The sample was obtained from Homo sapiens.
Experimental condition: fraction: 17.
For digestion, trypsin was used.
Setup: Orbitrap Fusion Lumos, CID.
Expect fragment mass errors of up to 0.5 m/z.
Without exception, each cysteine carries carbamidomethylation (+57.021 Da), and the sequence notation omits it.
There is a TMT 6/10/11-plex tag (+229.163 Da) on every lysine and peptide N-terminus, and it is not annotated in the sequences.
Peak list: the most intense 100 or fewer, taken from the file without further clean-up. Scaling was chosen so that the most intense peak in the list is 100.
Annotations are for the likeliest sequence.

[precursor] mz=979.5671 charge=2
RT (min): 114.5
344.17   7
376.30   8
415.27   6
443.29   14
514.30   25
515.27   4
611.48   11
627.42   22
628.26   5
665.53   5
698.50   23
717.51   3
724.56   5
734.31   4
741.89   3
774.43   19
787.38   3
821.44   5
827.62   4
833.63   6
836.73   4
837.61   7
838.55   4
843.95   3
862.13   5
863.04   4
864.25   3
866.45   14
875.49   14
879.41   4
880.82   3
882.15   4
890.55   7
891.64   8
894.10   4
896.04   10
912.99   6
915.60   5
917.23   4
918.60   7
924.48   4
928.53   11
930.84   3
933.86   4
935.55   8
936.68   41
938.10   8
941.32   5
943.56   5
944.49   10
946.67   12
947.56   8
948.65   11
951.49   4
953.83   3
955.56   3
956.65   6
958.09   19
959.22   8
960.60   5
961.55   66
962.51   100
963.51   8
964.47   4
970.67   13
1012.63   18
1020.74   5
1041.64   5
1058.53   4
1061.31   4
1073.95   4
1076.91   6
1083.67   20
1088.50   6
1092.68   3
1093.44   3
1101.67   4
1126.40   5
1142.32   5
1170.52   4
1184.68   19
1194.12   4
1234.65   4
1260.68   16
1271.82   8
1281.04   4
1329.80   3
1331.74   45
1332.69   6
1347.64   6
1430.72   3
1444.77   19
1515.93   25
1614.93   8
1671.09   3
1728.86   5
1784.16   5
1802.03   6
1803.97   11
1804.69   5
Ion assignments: 611.48 y5, 698.50 y6, 827.62 y7, 955.56 y8, 1012.63 y9, 1083.67 y10, 1184.68 y11, 1331.74 y12, 1515.93 y14, 1614.93 y15, 344.17 b1, 443.29 b2, 627.42 b4, 774.43 b5, 875.49 b6, 946.67 b7, 1260.68 b10, 1347.64 b11, 1671.09 b14, 1784.16 b15, 928.53 b7-H2O, 1329.80 b11-H2O, 415.27 a2, 918.60 a7, 514.30 b3 or y4, 1444.77 b12 or y13, 970.67 p-H2O++, 628.26 b4 isotope, 947.56 b7 isotope, 1332.69 y12 isotope
Hits:
* NVAIFTAGQESPIILR	99%
Formula: C86[13C]4H149N22[15N]O25 | Mass error: -0.2 ppm | Backbone bonds with an ion: 12 of 15 | Protein's organism: Homo sapiens | Observed mass: 1957.120 Da